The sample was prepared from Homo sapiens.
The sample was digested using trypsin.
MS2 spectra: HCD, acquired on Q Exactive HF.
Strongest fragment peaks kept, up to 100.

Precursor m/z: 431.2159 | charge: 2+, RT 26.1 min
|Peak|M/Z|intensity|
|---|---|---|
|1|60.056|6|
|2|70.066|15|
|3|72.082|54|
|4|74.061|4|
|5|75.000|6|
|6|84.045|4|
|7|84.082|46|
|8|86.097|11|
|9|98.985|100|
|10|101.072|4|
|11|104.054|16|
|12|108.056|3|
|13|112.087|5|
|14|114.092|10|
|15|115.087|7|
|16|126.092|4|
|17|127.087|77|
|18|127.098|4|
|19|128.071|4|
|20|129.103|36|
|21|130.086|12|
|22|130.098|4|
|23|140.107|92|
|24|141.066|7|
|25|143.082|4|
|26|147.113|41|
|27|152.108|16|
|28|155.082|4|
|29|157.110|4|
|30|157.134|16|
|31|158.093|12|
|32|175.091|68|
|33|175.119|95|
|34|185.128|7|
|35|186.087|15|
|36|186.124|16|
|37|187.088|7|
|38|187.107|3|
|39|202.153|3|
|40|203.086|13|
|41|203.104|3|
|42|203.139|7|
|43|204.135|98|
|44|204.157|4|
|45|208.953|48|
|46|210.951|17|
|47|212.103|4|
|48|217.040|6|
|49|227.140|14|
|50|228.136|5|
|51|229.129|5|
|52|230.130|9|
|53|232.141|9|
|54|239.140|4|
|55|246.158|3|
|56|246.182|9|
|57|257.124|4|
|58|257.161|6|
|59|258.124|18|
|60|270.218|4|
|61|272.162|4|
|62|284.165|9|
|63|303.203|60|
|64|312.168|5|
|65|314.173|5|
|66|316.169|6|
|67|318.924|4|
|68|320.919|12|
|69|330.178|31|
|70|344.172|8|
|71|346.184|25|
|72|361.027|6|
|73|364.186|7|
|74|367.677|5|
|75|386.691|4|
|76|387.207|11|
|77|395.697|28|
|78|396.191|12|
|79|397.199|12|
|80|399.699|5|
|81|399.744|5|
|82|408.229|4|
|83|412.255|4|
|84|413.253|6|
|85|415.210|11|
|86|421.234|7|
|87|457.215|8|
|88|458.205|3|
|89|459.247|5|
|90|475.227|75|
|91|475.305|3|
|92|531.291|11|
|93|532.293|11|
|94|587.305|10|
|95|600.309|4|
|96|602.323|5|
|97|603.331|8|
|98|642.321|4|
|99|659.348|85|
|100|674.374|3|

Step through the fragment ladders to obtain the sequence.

Precursor m/z 431.2159, charge 2+, neutral mass 860.417 Da.

The y ions, taken from the C-terminus, build up from water plus a proton (19.018):
y1 175.119: +156.101 = R
y2 232.141: +57.022 = G
y3 346.184: +114.043 = N
y4 475.227: +129.043 = E
y? 659.348: +184.121 = possibly A + L/I (order not shown)
From the end of the y ladder to the whole peptide (MH+): 202.08 = possibly A + M, or C + V, or D + S, or T + T (order not shown)

b-ion ladder, read starting at the N-terminus, from a single proton (1.007):
b2 203.086: +202.079 = possibly A + M, or C + V, or D + S, or T + T (order not shown)
b? 387.207: +184.121 = possibly A + L/I (order not shown)

The steps fix <202.079><184.121>ENGR, where a mass stands for residues that they leave open.

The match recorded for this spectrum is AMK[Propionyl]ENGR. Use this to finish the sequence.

202.079 = AM (calculated 202.078)
184.121 = K[Propionyl] (calculated 184.121)
Peptide mass: 860.417 Da (calculated).

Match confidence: 90%
Peaks accounted for: y1 +R 175.119, y2 +G 232.141, y3 +N 346.184, y4 +E 475.227, y5 +K[Propionyl] 659.348, y5 2+ 330.178, y6 2+ +M 395.697, b2 +AM 203.086, b3 +K[Propionyl] 387.207, y1-H2O 157.110, y1-NH3 158.093, y4-H2O 457.215, y5-NH3 642.321, y6-H2O 2+ 386.691, a2 175.091, immonium E-H2O 84.045, immonium M 104.054, immonium R-NH3 112.087